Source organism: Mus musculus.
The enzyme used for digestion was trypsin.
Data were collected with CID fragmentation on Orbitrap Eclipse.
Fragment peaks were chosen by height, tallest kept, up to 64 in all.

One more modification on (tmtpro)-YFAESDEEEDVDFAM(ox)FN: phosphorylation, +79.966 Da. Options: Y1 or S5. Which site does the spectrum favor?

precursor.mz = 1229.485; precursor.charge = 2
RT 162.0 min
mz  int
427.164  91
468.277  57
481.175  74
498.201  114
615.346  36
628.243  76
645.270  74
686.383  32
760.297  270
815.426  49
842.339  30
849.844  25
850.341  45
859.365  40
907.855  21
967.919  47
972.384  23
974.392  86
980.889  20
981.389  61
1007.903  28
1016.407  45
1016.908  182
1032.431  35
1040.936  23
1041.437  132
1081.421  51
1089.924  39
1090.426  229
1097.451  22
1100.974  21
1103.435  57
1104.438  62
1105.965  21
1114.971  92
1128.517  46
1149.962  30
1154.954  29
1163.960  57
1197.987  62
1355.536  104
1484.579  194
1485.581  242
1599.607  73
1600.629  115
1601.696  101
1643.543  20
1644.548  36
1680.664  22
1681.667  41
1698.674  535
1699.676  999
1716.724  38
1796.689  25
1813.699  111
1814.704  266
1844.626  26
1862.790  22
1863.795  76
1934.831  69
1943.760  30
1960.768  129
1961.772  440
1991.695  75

S5 fits b1 at 468.277, b2 at 615.346 and b4 at 815.426; the alternative, Y1, fails to. Answer: S5 ((tmtpro)-YFAES(ph)DEEEDVDFAM(ox)FN).

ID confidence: 0.99
Identified fragments:
y3 427.164
b1 468.277
y4-NH3 481.175
y4 498.201
b2 615.346
y5-NH3 628.243
y5 645.270
b3 686.383
y6 760.297
b4 815.426
y7-NH3 842.339
y7 859.365
y8 974.392
b6 1097.451
y9 1103.435
y9 13C 1104.438
b7-H3PO4 1128.517
b8 1355.536
b9 1484.579
b9 13C 1485.581
b10 1599.607
y13 1643.543
y13 13C 1644.548
b11-H2O 1680.664
b11-H2O 13C 1681.667
b11 1698.674
b11 13C 1699.676
b12 1813.699
b13-H3PO4 1862.790
b13 1960.768